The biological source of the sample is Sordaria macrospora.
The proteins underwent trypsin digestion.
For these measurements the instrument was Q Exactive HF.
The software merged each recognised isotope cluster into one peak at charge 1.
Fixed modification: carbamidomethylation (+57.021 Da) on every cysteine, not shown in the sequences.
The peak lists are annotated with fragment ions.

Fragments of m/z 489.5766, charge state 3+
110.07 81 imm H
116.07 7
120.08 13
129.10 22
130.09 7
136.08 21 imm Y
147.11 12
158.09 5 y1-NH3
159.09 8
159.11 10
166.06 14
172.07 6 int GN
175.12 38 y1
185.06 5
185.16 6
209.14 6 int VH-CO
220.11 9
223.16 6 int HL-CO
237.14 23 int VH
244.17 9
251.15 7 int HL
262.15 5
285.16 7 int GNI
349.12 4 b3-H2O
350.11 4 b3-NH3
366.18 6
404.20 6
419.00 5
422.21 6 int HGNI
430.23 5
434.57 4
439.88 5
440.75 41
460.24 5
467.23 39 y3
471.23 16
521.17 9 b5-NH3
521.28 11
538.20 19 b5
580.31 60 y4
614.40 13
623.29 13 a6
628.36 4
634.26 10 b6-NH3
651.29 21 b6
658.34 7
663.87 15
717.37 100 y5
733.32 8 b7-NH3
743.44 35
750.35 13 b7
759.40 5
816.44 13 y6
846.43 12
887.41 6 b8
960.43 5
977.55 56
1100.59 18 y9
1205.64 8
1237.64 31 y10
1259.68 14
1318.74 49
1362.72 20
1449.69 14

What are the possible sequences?
DNHGNIVHLYER (99%)

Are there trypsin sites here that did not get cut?
It has none.

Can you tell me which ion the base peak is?
m/z 717.37 represents y5, namely the last 5 residues (HLYER), charge 1+.

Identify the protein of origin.
Pyruvate carboxylase (SMACR_05967, A0A8S8ZUM7), residues 239 to 250.

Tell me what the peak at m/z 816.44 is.
The signal at m/z 816.44 corresponds to y6, namely the last 6 residues (VHLYER), charge 1+.